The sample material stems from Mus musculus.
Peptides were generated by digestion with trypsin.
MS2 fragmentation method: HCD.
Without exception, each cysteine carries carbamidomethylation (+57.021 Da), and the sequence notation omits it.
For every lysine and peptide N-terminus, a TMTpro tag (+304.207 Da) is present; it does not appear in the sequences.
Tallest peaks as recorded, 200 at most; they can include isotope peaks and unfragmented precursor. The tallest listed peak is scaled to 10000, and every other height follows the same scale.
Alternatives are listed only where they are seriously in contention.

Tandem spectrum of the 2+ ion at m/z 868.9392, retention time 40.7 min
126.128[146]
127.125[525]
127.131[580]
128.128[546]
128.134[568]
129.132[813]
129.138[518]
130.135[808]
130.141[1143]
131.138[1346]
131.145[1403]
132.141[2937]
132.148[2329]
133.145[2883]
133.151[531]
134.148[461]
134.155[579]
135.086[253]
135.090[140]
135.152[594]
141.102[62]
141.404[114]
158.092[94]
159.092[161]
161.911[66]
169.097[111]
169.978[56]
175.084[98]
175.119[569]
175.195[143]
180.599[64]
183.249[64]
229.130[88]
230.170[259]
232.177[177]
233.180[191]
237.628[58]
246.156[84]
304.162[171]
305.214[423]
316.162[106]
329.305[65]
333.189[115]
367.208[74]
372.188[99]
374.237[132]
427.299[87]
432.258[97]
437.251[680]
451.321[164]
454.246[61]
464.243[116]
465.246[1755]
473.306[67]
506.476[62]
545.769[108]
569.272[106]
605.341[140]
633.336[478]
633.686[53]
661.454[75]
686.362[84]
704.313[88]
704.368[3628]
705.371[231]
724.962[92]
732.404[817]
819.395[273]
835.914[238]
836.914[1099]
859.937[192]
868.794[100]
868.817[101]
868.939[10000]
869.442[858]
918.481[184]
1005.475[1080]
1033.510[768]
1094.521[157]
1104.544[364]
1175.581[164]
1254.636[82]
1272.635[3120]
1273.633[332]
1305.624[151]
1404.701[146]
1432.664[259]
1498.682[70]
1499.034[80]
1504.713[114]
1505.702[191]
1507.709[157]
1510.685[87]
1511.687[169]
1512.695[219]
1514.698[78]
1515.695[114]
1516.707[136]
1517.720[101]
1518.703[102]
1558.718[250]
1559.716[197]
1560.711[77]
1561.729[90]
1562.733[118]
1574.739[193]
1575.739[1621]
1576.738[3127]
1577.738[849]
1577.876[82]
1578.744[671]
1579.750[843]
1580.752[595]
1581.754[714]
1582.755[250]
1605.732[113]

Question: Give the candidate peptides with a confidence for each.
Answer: CPAVWN[+0.9840]GSGAVSAR - 99%

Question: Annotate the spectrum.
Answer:
  126.13 reporter ion
  127.13 reporter ion
  127.13 reporter ion
  128.13 reporter ion
  128.13 reporter ion
  129.13 reporter ion
  129.14 reporter ion
  130.14 reporter ion
  130.14 reporter ion
  131.14 reporter ion
  131.15 reporter ion
  132.14 reporter ion
  132.15 reporter ion
  133.15 reporter ion
  133.15 reporter ion
  134.15 reporter ion
  134.16 reporter ion
  135.15 reporter ion
  141.10 int(PA-CO)
  158.09 y1-NH3
  159.09 immonium W
  169.10 int(PA)
  175.12 y1
  229.13 y2-NH3
  246.16 y2
  305.21 whole tag
  316.16 y3-NH3
  333.19 y3
  432.26 y4
  437.25 a1
  454.25 int(PAVW)
  465.25 b1
  569.27 int(PAVWN[+0.9840])
  605.34 a3
  633.34 b3
  686.36 y8-H2O
  704.37 y8
  705.37 y8 M+1
  732.40 b4
  819.40 y9
  859.94 parent-H2O^2
  868.94 parent^2
  869.44 parent^2 M+1
  918.48 b5
  1005.48 y10
  1033.51 b6
  1104.54 y11
  1175.58 y12
  1272.64 y13
  1273.63 y13 M+1
  1305.62 b10
  1404.70 b11